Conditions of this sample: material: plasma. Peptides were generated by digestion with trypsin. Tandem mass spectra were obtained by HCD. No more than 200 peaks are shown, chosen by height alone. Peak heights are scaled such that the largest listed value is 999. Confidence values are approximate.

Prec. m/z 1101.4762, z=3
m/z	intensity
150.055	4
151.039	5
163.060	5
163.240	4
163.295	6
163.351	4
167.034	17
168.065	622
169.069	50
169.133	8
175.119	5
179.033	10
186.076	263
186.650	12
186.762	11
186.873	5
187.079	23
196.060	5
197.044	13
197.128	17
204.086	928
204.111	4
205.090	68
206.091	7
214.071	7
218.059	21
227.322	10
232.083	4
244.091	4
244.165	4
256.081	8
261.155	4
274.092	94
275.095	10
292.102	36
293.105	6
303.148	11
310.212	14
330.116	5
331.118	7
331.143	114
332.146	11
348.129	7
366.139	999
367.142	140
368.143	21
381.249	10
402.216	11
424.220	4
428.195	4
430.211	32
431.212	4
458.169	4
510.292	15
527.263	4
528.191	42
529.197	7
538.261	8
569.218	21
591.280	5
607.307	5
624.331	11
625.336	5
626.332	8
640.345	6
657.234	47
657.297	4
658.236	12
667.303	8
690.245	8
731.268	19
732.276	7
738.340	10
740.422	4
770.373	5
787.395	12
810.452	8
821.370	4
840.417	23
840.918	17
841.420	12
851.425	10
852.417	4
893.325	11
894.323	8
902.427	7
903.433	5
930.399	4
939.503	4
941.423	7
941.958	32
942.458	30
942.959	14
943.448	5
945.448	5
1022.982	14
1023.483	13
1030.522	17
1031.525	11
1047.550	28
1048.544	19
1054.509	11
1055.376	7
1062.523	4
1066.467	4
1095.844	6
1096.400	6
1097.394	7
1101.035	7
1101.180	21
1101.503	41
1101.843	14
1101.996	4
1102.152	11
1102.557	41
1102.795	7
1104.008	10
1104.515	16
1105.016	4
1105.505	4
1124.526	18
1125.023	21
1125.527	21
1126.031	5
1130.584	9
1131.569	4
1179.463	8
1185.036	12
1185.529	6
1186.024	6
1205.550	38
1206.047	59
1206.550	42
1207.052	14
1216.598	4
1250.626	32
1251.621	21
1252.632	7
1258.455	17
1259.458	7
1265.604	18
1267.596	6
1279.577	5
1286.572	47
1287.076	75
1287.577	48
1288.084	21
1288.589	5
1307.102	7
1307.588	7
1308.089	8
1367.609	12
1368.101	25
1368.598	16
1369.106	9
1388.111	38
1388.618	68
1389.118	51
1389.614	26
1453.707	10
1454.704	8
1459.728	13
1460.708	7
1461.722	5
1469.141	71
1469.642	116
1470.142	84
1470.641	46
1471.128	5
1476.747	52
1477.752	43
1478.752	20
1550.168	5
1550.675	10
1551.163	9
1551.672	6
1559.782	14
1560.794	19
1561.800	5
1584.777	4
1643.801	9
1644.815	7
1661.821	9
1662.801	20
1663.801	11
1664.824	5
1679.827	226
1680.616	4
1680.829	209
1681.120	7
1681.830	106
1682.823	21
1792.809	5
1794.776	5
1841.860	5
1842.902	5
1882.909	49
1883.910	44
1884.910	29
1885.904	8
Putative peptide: C[Carbamidomethyl]GLVPVLAENYNK plus an N-glycan near 1826 Da; its composition is open [very likely, 90%]
Neutral mass: 3301.407 Da
Peak labels:
738.340 y6
851.425 y7
1047.550 y9
218.059 b2
331.143 b3
430.211 b4
1030.522 y9-17
303.148 a3
402.216 a4
168.065 oxonium HexNAc-2H2O
186.076 oxonium HexNAc-H2O
204.086 oxonium HexNAc
366.139 oxonium HexHexNAc
528.191 oxonium Hex2HexNAc
840.417 Y1^2
941.958 Y2^2
1022.982 Y3^2
1104.008 Y4^2
1185.036 Y5^2
1476.747 Y0
1679.827 Y1
1882.909 Y2
169.133 int(VP-28)
197.128 int(VP)
244.091 int(EN)
310.212 int(LVP)
381.249 int(PVLA)
510.292 int(PVLAE)
624.331 int(PVLAEN)
169.069 oxonium HexNAc-2H2O+i
205.090 oxonium HexNAc+i
206.091 oxonium HexNAc+2i
332.146 b3+i
367.142 oxonium HexHexNAc+i
368.143 oxonium HexHexNAc+2i
431.212 b4+i
529.197 oxonium Hex2HexNAc+i
625.336 int(PVLAEN)+i
840.918 Y1^2+i
841.420 Y1^2+2i
942.458 Y2^2+i
942.959 Y2^2+2i
1023.483 Y3^2+i
1031.525 y9-17+i
1048.544 y9+i
1104.515 Y4^2+i
1105.016 Y4^2+2i
1185.529 Y5^2+i
1186.024 Y5^2+2i
1477.752 Y0+i
1478.752 Y0+2i
1680.829 Y1+i
1681.830 Y1+2i
1682.823 Y1+3i
1883.910 Y2+i
1884.910 Y2+2i
1885.904 Y2+3i